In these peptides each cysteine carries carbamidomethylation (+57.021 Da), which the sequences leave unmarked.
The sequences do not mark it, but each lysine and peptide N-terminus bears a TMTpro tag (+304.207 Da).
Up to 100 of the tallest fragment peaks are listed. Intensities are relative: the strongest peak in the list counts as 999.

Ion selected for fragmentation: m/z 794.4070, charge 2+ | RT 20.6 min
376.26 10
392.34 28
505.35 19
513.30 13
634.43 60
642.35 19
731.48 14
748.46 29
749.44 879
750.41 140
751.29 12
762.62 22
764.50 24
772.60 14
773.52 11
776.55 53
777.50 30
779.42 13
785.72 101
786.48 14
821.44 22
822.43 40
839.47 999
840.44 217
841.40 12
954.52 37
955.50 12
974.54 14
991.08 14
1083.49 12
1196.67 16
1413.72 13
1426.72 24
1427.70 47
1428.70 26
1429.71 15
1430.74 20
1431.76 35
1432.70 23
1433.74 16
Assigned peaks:
ion	m/z
y3 +SNR	376.26
y4 +H	513.30
y7 +PQT	839.47
y8 +D	954.52
b1 +S	392.34
b2 +L	505.35
b3 +E	634.43
b4 +D	749.44
b6 +PQ	974.54
b10	1413.72
y7-H2O	821.44
y7-NH3	822.43
b4-H2O	731.48
precursor-H2O²⁺	785.72
b4+i	750.41
y7+i	840.44
y8+i	955.50
Candidate: SLEDPQTHSNR (99%)
Modified residues: only the fixed ones
Molecular formula: C59[13C]7H107N19[15N]2O24
Calculated monoisotopic mass: 1586.7973 Da
Measured neutral mass: 1586.799 Da
Termini: one end was not made by the enzyme

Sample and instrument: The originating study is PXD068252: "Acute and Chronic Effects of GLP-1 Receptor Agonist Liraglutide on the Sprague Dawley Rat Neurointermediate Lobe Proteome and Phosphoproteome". Source species: Rattus norvegicus. The sample: material: neurointermediate lobe of pituitary; strain: Sprague Dawley; fraction: 12. Peptides were generated by digestion with trypsin. Instrument: Orbitrap Fusion Lumos (fragmentation by CID). Fragment m/z values are accurate only to about 0.5.